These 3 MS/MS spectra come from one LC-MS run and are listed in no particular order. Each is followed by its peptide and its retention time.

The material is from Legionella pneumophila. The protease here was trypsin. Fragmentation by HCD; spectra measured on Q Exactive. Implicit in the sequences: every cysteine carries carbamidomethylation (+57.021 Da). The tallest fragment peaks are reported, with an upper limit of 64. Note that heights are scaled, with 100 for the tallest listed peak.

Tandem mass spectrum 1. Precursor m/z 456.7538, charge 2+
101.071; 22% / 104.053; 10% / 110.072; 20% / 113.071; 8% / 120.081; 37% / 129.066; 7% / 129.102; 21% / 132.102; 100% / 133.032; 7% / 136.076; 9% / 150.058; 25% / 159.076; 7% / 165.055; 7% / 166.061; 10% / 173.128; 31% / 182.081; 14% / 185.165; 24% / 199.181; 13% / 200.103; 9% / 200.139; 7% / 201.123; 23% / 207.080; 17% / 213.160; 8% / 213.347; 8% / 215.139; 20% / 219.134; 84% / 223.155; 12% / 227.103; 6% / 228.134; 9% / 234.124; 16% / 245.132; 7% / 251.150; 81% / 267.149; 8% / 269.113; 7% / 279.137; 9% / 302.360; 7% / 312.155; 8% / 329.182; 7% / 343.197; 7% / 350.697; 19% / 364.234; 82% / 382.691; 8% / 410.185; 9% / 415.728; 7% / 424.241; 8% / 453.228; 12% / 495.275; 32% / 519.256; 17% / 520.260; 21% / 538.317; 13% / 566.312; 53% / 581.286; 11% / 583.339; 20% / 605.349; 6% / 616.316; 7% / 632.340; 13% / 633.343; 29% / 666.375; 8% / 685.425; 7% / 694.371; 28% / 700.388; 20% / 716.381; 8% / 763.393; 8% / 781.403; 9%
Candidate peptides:
1. LHLMAQSL (high, 99%)
What each peak is: imm(Q) 101.071 | imm(M) 104.053 | imm(H) 110.072 | y1 132.102 | int. AQ 200.103 | y2-18 201.123 | y2 219.134 | a2 223.155 | int. LM 245.132 | b2 251.150 | y3-18 329.182 | b3 364.234 | b7-17^2+ 382.691 | int. HLMA 453.228 | b4 495.275 | a5 538.317 | b5 566.312 | a6 666.375 | b6 694.371 | b7-18 763.393 | b7 781.403
Eluted at 28.3 min

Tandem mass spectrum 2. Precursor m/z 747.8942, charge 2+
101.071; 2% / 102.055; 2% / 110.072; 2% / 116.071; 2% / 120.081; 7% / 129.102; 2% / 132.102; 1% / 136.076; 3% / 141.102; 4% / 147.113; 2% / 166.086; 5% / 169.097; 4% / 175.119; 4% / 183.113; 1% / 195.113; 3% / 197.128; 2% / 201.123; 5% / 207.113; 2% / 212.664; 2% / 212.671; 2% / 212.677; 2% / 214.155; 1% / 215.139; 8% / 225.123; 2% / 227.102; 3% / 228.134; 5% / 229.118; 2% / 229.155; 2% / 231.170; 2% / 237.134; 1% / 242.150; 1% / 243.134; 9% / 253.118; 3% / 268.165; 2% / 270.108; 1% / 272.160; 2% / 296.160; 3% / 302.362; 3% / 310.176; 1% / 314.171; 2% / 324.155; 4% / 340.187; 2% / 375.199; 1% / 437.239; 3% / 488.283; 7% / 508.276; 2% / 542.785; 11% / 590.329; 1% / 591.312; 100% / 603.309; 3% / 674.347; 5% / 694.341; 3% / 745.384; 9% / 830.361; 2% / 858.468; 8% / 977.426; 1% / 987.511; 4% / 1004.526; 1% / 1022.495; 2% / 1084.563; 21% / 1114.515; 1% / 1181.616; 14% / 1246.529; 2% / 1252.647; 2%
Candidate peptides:
1. ELAPPELAADIAER (high, 99%)
What each peak is: a1 102.055 | int. AP-28 141.102 | int. AP 169.097 | y1 175.119 | int. PP 195.113 | int. DI-28 201.123 | a2 215.139 | b2-18 225.123 | int. PE 227.102 | int. DI 229.118 | b2 243.134 | b3-18 296.160 | b3 314.171 | int. PPE 324.155 | int. PEL 340.187 | y3 375.199 | int. PPEL 437.239 | y4 488.283 | b5 508.276 | y10^2+ 542.785 | y11^2+ 591.312 | y5 603.309 | y6 674.347 | y7 745.384 | y8 858.468 | y9 987.511 | y10 1084.563 | y11 1181.616 | y12 1252.647
Eluted at 35.8 min

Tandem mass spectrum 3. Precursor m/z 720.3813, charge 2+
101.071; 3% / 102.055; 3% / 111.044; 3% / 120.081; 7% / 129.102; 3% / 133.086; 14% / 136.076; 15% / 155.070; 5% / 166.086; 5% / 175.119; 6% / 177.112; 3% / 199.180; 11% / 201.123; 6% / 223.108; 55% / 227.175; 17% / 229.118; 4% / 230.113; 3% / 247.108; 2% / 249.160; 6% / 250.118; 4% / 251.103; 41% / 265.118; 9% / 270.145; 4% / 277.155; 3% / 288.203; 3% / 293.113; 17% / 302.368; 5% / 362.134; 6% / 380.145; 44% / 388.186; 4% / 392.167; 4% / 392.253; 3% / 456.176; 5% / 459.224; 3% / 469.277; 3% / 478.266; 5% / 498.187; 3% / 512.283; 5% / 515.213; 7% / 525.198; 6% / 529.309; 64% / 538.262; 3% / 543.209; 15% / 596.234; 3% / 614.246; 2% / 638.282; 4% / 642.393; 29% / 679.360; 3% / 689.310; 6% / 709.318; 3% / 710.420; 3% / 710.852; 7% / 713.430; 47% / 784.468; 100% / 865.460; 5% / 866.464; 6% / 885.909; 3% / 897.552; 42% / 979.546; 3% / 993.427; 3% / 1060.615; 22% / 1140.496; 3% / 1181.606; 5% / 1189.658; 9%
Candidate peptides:
1. SYEYIAALPISGR (high, 99%)
What each peak is: imm(E) 102.055 | imm(Y) 136.076 | y1 175.119 | int. IS 201.123 | a2 223.108 | int. YI-28 249.160 | b2 251.103 | int. YE-28 265.118 | int. YI 277.155 | int. YE 293.113 | b3-18 362.134 | b3 380.145 | int. YEY 456.176 | y5-17 512.283 | a4 515.213 | b4-18 525.198 | y5 529.309 | b4 543.209 | b5-18 638.282 | y6 642.393 | b6-18 709.318 | y7 713.430 | y8 784.468 | y9 897.552 | y10 1060.615 | y11 1189.658
Eluted at 36.4 min